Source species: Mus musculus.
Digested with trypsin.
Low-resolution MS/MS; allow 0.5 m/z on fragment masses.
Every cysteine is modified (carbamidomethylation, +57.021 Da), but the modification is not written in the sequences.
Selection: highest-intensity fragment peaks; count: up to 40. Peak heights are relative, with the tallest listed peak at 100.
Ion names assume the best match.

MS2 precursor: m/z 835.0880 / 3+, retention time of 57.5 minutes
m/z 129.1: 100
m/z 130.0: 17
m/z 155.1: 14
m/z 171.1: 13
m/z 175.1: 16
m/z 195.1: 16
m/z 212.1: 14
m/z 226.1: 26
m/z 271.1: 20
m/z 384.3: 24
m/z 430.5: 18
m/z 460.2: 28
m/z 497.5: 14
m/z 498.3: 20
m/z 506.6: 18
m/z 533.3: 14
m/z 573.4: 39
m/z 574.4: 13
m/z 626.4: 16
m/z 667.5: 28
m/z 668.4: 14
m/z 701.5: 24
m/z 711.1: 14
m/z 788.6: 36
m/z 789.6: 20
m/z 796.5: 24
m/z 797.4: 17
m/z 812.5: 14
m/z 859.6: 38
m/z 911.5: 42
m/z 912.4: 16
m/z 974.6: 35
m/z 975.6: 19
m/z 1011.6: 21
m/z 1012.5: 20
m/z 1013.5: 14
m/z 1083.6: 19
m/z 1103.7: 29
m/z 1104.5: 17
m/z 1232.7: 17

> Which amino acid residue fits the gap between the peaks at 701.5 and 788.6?
The two peaks differ by 87.1; this matches serine (S), residue mass 87.0.

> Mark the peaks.
175.1 → y1
460.2 → y4
573.4 → y5
701.5 → y6
788.6 → y7
859.6 → y8
430.5 → y8++
974.6 → y9
1103.7 → y10
1232.7 → y11
711.1 → y13++
271.1 → b2
384.3 → b3
667.5 → b5
796.5 → b6
911.5 → b7
1083.6 → b9
574.4 → y5 M+1
668.4 → b5 M+1
789.6 → y7 M+1
912.4 → b7 M+1
975.6 → y9 M+1
1104.5 → y10 M+1

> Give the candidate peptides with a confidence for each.
NRLPWEDTASTEEDASKLTALR
Conf.: very high, 99%
Not ruled out: none in contention

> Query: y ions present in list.
y1, y4, y5, y6, y7, y8, y9, y10, y11 and y13.

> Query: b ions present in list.
b2, b3, b5, b6, b7 and b9.